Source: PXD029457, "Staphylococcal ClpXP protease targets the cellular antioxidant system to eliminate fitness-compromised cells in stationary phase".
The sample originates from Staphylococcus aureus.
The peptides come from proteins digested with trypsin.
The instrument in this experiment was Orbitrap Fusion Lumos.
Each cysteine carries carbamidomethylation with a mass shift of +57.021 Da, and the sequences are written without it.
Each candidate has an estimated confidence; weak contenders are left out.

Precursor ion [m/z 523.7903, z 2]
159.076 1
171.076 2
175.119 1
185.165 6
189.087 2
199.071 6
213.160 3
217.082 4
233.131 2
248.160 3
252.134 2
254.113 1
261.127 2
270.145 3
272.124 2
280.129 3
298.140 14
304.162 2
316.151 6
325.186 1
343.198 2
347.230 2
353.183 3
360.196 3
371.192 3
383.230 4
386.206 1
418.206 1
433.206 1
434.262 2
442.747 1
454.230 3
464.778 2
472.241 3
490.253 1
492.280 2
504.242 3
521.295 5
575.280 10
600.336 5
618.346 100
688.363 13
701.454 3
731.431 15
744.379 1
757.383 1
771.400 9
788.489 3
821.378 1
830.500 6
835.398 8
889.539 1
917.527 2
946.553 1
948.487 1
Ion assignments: a2 at 189.087, b2-H2O at 199.071, b2 at 217.082, y2 at 248.160, PSS-H2O internal at 254.113, PSS internal at 272.124, b3-H2O at 298.140, b3 at 316.151, y3 at 347.230, PSSV internal at 371.192, y4 at 434.262, PSSVT internal at 472.241, y5 at 521.295, y6-H2O at 600.336, y6 at 618.346, y7 at 731.431, y8 at 830.500, y9 at 917.527
Proposed sequence: ESVIPSSVTK (0.99)
Mods: none
Chemical formula: C45H79N11O17
Bond coverage: 8 of 9
Protein: Transketolase (tkt, P66962)
Organism: Staphylococcus aureus
Residues the ladder does not order: T9-K10
Apparently also in the isolation window: VLM(ox)IAAEER, charge 2, m/z 524.28; its peaks: y1 at 175.119, b2 at 213.160, y2 at 304.162, b3 at 360.196, y3 at 433.206, y4 at 504.242, y5 at 575.280, y6 at 688.363, y7 at 835.398, y8 at 948.487